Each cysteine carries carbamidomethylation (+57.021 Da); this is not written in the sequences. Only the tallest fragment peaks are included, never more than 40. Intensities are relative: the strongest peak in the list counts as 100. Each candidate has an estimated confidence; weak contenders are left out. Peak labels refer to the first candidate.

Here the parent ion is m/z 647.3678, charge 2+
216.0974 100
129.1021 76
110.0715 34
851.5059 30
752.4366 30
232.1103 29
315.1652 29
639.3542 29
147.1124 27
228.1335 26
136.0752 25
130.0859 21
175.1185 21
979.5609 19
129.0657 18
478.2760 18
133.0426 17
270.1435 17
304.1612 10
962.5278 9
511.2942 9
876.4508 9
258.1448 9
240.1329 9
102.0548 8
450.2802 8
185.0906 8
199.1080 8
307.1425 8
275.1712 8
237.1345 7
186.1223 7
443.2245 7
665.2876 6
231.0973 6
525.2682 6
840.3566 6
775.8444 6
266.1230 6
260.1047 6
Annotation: 147.1124 is y1 +K; 275.1712 is y2 +Q; 511.2942 is y4 +HV; 639.3542 is y6 +GA; 752.4366 is y7 +I; 851.5059 is y8 +V; 979.5609 is y9 +Q; 216.0974 is b2 +TN; 315.1652 is b3 +V; 443.2245 is b4 +Q; 129.1021 is y1-H2O; 130.0859 is y1-NH3; 258.1448 is y2-NH3; 962.5278 is y9-NH3; 525.2682 is b5-NH3; 129.0657 is int(GA); 228.1335 is int(VQ); 237.1345 is int(HV); 266.1230 is int(GAH); 110.0715 is imm H
Proposed peptide: TNVQVIGAHVQK
Confidence: high, 99%
PTMs: none
Elemental formula: C56H96N18O17
Calculated monoisotopic mass: 1292.7201 Da
Mass error: +0.7 ppm
Intensity explained: 68%
Precursor neutral mass: 1292.721 Da

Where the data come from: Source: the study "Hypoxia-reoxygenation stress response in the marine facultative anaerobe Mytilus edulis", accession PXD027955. Organism(s): Mytilus edulis. Conditions of this sample: material: digestive gland mitochondria; extract: phosphoprotein enrichment; treatment: normoxic control. Protease used: trypsin. Tandem mass spectra were obtained on Q Exactive.